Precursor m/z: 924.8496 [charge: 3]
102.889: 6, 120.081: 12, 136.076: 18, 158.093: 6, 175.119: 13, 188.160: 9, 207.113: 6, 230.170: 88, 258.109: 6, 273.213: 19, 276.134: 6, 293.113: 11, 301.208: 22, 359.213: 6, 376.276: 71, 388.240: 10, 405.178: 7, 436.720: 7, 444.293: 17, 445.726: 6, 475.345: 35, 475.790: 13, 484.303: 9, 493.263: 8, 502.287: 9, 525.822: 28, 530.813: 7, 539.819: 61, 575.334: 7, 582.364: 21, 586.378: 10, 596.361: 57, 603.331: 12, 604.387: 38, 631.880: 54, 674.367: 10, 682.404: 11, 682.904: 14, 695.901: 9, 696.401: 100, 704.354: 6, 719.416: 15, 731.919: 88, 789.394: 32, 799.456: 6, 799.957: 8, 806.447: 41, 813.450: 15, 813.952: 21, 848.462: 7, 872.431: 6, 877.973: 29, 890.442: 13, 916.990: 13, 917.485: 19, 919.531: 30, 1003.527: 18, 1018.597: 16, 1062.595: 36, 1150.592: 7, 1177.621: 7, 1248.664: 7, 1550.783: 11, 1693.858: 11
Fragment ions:
immonium F 120.081
immonium Y 136.076
cleaved tag 230.170
internal YE 293.113
b1 359.213
y1 376.276
y2 475.345
b4^2 475.790
b5-H2O^2 530.813
b5^2 539.819
y3-H2O 586.378
b6^2 596.361
y3 604.387
b7^2 631.880
b8^2 696.401
y4 719.416
b9^2 731.919
y5 806.447
b10^2 813.450
b10^2 iso1 813.952
b11^2 877.973
y6 919.531
y7 1018.597
Best hit: [TMT6plex]-EK[TMT6plex]FSQLAEAYEVLSDEVK[TMT6plex]
Confidence: confident, 99%
Also possible: none in contention
Mods: a TMT 6/10/11-plex tag on the N-terminus, a TMT 6/10/11-plex tag on K2 and a TMT 6/10/11-plex tag on K18
Molecular formula: C117[13C]12H205N24[15N]3O39
Monoisotopic mass: 2771.5202 Da
Precursor mass error: +2.5 ppm
Bonds covered: 15 of 17
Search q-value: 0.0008
Organism: Mus musculus

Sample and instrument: The sample analysed here came from Mus musculus. The sample: strain: C57BL/6 background; material: tibialis anterior muscle; health: mixed: healthy and Duchenne muscular dystrophy models; multiplexed genotypes: wild type, mdx, mdx52 (3 mice each); fraction: IEF fraction 36. The protein sample was treated with trypsin for digestion. Instrument: Q Exactive; fragmentation: HCD.